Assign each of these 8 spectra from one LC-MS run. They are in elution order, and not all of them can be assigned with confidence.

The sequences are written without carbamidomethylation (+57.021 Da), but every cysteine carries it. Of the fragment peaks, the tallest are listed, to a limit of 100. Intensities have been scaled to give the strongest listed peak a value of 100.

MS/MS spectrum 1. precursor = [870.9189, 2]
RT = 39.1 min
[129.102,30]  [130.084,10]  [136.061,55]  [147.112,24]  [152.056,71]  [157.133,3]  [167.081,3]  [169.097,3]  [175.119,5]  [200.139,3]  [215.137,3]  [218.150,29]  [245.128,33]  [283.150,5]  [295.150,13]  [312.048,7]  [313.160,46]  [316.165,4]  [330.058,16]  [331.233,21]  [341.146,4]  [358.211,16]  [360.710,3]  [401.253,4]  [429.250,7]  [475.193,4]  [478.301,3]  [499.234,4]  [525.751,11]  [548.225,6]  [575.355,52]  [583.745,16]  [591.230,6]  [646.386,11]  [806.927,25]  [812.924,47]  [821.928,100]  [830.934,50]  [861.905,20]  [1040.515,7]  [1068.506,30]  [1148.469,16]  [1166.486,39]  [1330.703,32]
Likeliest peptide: RSS[Phospho]PTQETQAPFIAK
ID confidence: 0.85
Alternative assignments: RS[Phospho]SPTQETQAPFIAK [0.10]
Too few site-determining ions to place the modification firmly.
Mass error: -0.6 ppm | Taxon: Homo sapiens | Order taken from the database: R1-S3, P4-Q9
Annotated peaks (first sequence):
129.102 → y1-H2O
130.084 → y1-NH3
147.112 → y1
169.097 → int. AP
200.139 → y2-H2O
218.150 → y2
245.128 → int. PF
313.160 → b3-H3PO4
316.165 → int. APF
331.233 → y3
358.211 → int. PFI
429.250 → y8-H2O 2+
475.193 → b8-H2O 2+
478.301 → y4
499.234 → b9-H3PO4 2+
548.225 → b9 2+
575.355 → y5
583.745 → b10 2+
591.230 → b5-H2O
646.386 → y6
821.928 → parent-H3PO4 2+
861.905 → parent-H2O 2+
1068.506 → b10-H3PO4
1148.469 → b10-H2O
1166.486 → b10
1330.703 → y12

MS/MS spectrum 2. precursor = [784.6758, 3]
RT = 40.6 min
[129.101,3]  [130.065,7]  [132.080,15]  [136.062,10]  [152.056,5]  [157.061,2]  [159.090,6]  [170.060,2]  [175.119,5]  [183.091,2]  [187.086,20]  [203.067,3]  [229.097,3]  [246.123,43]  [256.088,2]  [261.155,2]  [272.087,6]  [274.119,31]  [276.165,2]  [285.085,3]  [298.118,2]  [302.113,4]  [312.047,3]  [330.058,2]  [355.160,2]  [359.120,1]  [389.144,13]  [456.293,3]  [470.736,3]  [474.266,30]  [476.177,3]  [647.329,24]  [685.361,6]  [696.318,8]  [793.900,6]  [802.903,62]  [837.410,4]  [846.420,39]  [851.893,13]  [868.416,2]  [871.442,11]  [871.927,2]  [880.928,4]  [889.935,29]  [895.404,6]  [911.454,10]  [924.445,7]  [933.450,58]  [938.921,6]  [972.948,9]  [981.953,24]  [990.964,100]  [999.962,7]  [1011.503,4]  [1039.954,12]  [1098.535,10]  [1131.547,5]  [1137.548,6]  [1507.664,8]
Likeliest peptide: SWDSSSPVDRPEPEAAS[Phospho]PTTR
ID confidence: 0.99
Mass error: -0.5 ppm | Taxon: Homo sapiens | Order taken from the database: S1-W2, P7-D9, R10-S17, P18-T19
Annotated peaks:
159.090 → imm. W
175.119 → y1
203.067 → int. DS
246.123 → a2
274.119 → b2
276.165 → y2
302.113 → int. WD
389.144 → b3
474.266 → y4
476.177 → b4
647.329 → y12-H3PO4 2+
685.361 → y7-H3PO4
696.318 → y12 2+
802.903 → y15-H3PO4 2+
846.420 → y16-H3PO4 2+
851.893 → y15 2+
889.935 → y17-H3PO4 2+
895.404 → y16 2+
911.454 → y9-H3PO4
933.450 → y18-H3PO4 2+
938.921 → y17 2+
990.964 → y19-H3PO4 2+
1039.954 → y19 2+
1137.548 → y11-H3PO4

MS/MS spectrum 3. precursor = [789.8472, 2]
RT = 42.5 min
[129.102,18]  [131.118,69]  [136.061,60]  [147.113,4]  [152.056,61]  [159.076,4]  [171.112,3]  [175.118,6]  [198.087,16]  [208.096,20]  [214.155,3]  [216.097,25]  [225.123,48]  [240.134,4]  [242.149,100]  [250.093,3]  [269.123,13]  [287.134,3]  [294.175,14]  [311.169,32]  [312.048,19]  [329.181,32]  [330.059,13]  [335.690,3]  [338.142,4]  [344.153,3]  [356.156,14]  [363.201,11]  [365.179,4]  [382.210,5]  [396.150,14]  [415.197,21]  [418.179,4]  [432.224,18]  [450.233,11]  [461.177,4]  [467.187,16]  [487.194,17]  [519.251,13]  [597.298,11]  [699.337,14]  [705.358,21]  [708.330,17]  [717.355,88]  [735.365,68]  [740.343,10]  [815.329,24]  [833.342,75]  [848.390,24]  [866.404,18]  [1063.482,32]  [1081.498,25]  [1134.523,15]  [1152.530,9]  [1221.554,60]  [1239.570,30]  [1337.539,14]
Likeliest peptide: LQSAGSAMPTSSS[Phospho]FK
ID confidence: 0.98
Mass error: +0.1 ppm | Taxon: Homo sapiens | Order taken from the database: L1-Q2, A4-M8, P9-S12, S13-F14
Annotated peaks:
129.102 → y1-H2O
147.113 → y1
159.076 → int. SA
198.087 → int. QS-H2O
214.155 → a2
216.097 → int. QS
225.123 → b2-NH3
242.149 → b2
269.123 → int. QSA-H2O
287.134 → int. QSA
311.169 → b3-H2O
329.181 → b3
344.153 → int. QSAG
363.201 → y3-H3PO4
382.210 → b4-H2O
450.233 → y4-H3PO4
461.177 → y3
597.298 → b7-H2O
735.365 → y7-H3PO4
815.329 → y7-H2O
833.342 → y7
866.404 → y8-H3PO4
1081.498 → y11-H3PO4
1152.530 → y12-H3PO4
1239.570 → y13-H3PO4
1337.539 → y13

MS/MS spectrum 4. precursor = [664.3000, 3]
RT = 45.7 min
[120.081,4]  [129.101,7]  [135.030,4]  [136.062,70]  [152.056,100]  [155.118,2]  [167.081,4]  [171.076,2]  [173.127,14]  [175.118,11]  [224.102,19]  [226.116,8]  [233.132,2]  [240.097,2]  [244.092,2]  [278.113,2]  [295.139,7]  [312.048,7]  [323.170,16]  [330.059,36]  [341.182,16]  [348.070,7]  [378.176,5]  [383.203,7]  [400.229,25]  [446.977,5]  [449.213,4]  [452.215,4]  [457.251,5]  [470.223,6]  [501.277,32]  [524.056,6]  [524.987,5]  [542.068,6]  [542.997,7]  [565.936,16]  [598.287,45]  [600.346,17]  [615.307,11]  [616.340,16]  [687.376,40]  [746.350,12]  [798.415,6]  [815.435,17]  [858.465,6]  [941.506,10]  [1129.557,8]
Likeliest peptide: [Gln->pyro-Glu]-QGSITS[Phospho]PQANEQSVTPQR
ID confidence: 0.85
Mass error: -0.6 ppm | Taxon: Homo sapiens | Order taken from the database: Q1-T5, S6-Q8, A9-E11, P16-Q17
Annotated peaks:
175.118 → y1
383.203 → y3-NH3
400.229 → y3
452.215 → b5-H2O
470.223 → b5
501.277 → y4
600.346 → y5
687.376 → y6
798.415 → y7-NH3
815.435 → y7
1129.557 → y10

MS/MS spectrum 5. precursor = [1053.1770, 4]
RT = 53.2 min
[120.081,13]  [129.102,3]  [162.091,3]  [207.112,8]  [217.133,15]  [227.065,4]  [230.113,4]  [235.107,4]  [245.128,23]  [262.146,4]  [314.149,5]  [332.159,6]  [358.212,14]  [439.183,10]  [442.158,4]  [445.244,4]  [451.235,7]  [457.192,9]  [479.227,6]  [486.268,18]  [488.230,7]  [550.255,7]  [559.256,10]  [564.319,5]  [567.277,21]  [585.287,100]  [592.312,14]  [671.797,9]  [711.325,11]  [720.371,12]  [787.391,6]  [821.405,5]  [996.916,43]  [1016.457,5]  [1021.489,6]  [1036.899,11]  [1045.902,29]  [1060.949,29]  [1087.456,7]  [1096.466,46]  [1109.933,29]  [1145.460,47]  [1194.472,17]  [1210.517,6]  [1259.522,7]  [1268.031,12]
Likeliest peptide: FSPFLQTAEDNTQDEVAGAPADHHGPS[Phospho]DEEQGS[Phospho]PPEDK
ID confidence: 0.90
Mass error: -0.2 ppm | Taxon: Homo sapiens | Order taken from the database: F1-S2, A8-E9, D10-S33, P35-K38
Annotated peaks:
120.081 → imm. F
129.102 → y1-H2O
207.112 → a2
217.133 → int. PF-CO
230.113 → int. QT
235.107 → b2
245.128 → int. PF
314.149 → b3-H2O
332.159 → b3
358.212 → int. PFL
439.183 → int. PPED
445.244 → int. SPFL
451.235 → a4
479.227 → b4
486.268 → int. PFLQ
488.230 → y4
564.319 → a5
567.277 → y5-H2O
585.287 → y5
592.312 → b5
711.325 → y7-H3PO4
720.371 → b6
821.405 → b7
1021.489 → b9
1045.902 → y19-H3PO4 2+
1109.933 → y21-H3PO4 2+
1145.460 → y22-H3PO4 2+
1259.522 → y24-H3PO4 2+

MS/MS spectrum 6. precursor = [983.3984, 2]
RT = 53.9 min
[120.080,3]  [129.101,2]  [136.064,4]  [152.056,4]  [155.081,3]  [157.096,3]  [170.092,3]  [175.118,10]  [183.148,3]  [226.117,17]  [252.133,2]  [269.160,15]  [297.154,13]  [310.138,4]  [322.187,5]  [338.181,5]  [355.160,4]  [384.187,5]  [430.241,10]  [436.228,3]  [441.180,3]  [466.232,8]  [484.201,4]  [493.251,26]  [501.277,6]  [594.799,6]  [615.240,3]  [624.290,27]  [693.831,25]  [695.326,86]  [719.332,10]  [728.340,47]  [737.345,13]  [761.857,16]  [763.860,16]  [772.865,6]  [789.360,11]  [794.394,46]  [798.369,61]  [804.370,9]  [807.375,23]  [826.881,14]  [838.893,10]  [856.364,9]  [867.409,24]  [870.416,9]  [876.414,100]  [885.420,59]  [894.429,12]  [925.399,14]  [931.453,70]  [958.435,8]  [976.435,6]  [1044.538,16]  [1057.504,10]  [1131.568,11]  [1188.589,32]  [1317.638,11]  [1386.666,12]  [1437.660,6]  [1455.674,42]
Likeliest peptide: VGS[Phospho]ASS[Phospho]EGSIHVAMGNFR
ID confidence: 0.99
Mass error: -1.5 ppm | Taxon: Homo sapiens | Order taken from the database: V1-G2, S3-S6
Annotated peaks:
120.080 → imm. F
129.101 → a2
157.096 → b2
175.118 → y1
226.117 → b3-H3PO4
297.154 → b4-H3PO4
322.187 → y2
338.181 → int. SIH
384.187 → b5-H3PO4
436.228 → y3
493.251 → y4
594.799 → y11 2+
624.290 → y5
693.831 → y13-H3PO4 2+
695.326 → y6
737.345 → y14-H3PO4 2+
772.865 → y15-H3PO4 2+
794.394 → y7
856.364 → y16-H3PO4 2+
931.453 → y8
1044.538 → y9
1131.568 → y10
1188.589 → y11
1317.638 → y12

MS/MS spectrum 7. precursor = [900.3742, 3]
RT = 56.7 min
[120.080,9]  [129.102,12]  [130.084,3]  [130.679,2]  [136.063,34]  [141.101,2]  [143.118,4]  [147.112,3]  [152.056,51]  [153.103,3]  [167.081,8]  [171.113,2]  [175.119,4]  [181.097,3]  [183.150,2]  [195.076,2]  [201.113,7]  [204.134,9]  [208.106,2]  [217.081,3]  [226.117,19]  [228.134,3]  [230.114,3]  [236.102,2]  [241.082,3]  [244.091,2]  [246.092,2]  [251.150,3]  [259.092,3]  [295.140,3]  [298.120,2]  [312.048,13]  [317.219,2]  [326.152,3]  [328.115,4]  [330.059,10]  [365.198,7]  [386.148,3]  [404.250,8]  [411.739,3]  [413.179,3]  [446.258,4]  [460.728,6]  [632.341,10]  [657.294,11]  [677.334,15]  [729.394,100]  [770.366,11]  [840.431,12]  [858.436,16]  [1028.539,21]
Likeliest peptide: EESPQCSENQSS[Phospho]PMGLEPPMSLGK
ID confidence: 0.40
Alternative assignments: EES[Phospho]PQCSENQSSPMGLEPPMSLGK [0.35]; EESPQCSENQS[Phospho]SPMGLEPPMSLGK [0.10]; EESPQCS[Phospho]ENQSSPMGLEPPMSLGK [0.05]
Too few site-determining ions to place the modification firmly.
Taxon: Homo sapiens
Annotated peaks (first sequence):
129.102 → y1-H2O
130.084 → y1-NH3
143.118 → int. GL-CO
147.112 → y1
171.113 → int. GL
204.134 → y2
217.081 → int. ES
226.117 → int. PQ
241.082 → b2-H2O
244.091 → int. EN
259.092 → b2
317.219 → y3
326.152 → int. PPM
328.115 → b3-H2O
365.198 → y7 2+
386.148 → int. PQC
404.250 → y4
632.341 → y6
729.394 → y7
840.431 → y8-H2O
858.436 → y8
1028.539 → y10

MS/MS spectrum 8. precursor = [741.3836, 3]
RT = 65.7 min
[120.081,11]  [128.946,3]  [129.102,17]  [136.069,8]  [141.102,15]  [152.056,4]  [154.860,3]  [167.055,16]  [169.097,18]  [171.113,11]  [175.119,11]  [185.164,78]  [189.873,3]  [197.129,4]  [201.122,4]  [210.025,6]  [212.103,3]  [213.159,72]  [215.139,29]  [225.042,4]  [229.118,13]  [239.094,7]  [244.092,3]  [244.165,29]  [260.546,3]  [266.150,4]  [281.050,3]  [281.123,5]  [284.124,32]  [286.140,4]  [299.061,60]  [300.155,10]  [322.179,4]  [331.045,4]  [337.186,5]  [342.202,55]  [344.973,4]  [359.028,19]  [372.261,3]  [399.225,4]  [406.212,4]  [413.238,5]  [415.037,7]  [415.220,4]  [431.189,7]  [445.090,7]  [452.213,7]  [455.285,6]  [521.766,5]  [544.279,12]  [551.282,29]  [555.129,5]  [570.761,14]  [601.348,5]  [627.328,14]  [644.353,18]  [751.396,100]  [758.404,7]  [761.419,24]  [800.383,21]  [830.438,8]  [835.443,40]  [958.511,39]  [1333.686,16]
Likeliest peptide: IVELPAPADFLSLS[Phospho]SETKPK
ID confidence: 0.45
Alternative assignments: IVELPAPADFLSLSS[Phospho]ETKPK [0.40]; IVELPAPADFLS[Phospho]LSSETKPK [0.05]
Too few site-determining ions to place the modification firmly.
Taxon: Homo sapiens
Annotated peaks (first sequence):
120.081 → imm. F
129.102 → y1-H2O
141.102 → int. PA-CO
169.097 → int. PA
185.164 → a2
201.122 → int. LS
213.159 → b2
229.118 → int. VE
244.165 → y2
266.150 → int. PAP
284.124 → int. PAD
337.186 → int. PAPA
342.202 → b3
372.261 → y3
431.189 → int. PADF
452.213 → int. PAPAD
455.285 → b4
544.279 → int. PADFL
751.396 → y14-H3PO4 2+
758.404 → y7-H3PO4
800.383 → y14 2+
835.443 → y16-H3PO4 2+
958.511 → y9-H3PO4
1333.686 → y12-H3PO4

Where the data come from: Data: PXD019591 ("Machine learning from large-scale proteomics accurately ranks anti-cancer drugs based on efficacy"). Species: Homo sapiens. The sample: material: cancer cell line. The protease here was trypsin. Acquisition was done on Q Exactive Plus.